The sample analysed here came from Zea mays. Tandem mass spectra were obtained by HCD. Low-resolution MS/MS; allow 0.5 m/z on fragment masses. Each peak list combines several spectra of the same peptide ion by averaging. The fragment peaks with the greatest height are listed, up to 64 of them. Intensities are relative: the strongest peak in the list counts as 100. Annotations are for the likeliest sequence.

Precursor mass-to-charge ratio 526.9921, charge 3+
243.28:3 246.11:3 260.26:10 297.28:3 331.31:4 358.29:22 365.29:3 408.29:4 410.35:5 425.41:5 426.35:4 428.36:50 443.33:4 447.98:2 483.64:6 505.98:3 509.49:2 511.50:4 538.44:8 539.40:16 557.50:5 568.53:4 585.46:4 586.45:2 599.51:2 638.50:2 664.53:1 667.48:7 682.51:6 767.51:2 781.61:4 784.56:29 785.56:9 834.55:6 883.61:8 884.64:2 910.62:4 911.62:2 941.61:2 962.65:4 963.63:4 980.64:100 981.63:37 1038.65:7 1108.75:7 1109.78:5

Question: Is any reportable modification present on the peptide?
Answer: No, none to report.

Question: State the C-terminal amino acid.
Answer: K, lysine.

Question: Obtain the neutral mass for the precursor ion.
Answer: A neutral mass of 1577.954 Da follows from (m/z − 1.00728) × 3.

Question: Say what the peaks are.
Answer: 260.26 y2; 331.31 y3; 428.36 y4; 784.56 y7; 883.61 y8; 980.64 y9; 1108.75 y10; 358.29 b3; 599.51 b5; 447.98 b8^2; 243.28 y2-NH3; 410.35 y4-H2O; 538.44 y5-H2O; 539.40 y5-NH3; 667.48 y6-H2O; 962.65 y9-H2O; 963.63 y9-NH3; 443.33 a4; 785.56 y7 13C; 884.64 y8 13C; 981.63 y9 13C; 1109.78 y10 13C

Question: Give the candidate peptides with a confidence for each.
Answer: LPFLKPVVEQPAIK, probability 99%

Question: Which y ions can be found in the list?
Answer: y2, y3, y4, y7, y8, y9 and y10.